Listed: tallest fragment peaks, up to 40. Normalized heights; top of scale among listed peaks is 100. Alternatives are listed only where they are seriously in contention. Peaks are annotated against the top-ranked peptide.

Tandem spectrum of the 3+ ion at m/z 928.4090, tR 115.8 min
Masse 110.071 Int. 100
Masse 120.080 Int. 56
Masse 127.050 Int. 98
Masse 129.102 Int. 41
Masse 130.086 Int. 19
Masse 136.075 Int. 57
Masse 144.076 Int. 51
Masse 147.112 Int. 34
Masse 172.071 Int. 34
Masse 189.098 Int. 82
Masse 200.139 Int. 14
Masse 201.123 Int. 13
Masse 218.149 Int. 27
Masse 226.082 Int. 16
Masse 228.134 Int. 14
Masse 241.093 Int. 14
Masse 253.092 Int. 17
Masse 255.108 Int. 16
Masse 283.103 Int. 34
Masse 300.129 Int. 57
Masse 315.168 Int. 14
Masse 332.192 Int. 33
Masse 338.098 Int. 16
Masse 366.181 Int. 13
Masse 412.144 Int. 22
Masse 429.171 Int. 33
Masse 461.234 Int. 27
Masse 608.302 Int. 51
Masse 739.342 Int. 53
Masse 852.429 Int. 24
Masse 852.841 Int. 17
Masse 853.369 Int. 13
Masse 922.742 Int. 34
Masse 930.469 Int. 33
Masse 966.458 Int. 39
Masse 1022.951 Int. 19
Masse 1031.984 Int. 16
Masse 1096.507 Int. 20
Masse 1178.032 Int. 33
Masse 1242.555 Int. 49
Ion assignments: 147.112 [y1 +K]; 218.149 [y2 +A]; 332.192 [y3 +N]; 461.234 [y4 +E]; 608.302 [y5 +F]; 739.342 [y6 +M]; 852.429 [y7 +L]; 1031.984 [y17++]; 1096.507 [y18++ +E]; 1178.032 [y19++ +Y]; 1242.555 [y20++ +E]; 172.071 [b1 +[Carbamidomethyl]-N]; 300.129 [b2 +Q]; 429.171 [b3 +E]; 852.841 [b13++]; 1022.951 [b16++ +LNL]; 129.102 [y1-H2O]; 130.086 [y1-NH3]; 200.139 [y2-H2O]; 201.123 [y2-NH3]; 315.168 [y3-NH3]; 283.103 [b2-NH3]; 412.144 [b3-NH3]; 144.076 [a1]; 922.742 [p-NH3+++]; 228.134 [internal LN]; 253.092 [internal DH]; 110.071 [imm(H)]; 120.080 [imm(F)]; 136.075 [imm(Y)]
Leading candidate: [Carbamidomethyl]-NQEYETLDHLEC[Carbamidomethyl]DLNLMFENAK [medium]
Measured neutral mass: 2782.205 Da

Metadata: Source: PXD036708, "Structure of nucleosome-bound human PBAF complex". Sample origin: Homo sapiens. The sample: strain: Expi293F; material: purified recombinant PBAF complex bound to acetylated nucleosome; treatment: DSS cross-linking with ADP-BeF3. The peptides result from digestion with trypsin. Spectra from Q Exactive, fragmentation method HCD.